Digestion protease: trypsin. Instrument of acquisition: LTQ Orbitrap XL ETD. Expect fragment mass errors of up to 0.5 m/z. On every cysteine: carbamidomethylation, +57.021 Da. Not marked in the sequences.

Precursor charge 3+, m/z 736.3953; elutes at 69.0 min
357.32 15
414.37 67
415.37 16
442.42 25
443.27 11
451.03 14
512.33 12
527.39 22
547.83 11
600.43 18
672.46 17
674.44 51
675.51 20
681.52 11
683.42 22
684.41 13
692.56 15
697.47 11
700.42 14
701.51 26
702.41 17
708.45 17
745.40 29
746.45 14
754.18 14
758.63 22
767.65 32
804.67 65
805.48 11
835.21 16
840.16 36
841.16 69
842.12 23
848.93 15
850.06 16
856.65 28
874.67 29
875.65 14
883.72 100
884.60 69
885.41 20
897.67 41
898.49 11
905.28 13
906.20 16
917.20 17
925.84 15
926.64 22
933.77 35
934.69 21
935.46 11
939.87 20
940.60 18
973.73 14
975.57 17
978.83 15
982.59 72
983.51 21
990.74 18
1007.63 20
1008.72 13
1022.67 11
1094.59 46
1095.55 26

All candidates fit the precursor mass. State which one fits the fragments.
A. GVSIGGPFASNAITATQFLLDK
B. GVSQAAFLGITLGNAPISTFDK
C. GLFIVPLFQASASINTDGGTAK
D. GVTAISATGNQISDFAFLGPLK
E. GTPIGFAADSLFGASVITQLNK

Answer: D
Matched b and y ions stand at 7 for A, 2 for B, 1 for C, 18 for D and 3 for E.

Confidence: 0.99
Fragment matches:
357.32 → y3
414.37 → y4
415.37 → y4+i
442.42 → b5
527.39 → y5
600.43 → b7
674.44 → y6
675.51 → y6+i
683.42 → b8-H2O
701.51 → b8
745.40 → y7
746.45 → y7+i
754.18 → y14^2
758.63 → b9 or b16-H2O^2
767.65 → b16^2
804.67 → y15^2
840.16 → y16^2
841.16 → b17^2
874.67 → y8-H2O or y17-H2O^2
883.72 → y17^2
897.67 → b18^2
975.57 → y19^2
1007.63 → y9
1008.72 → y9+i
1094.59 → y10
1095.55 → y10+i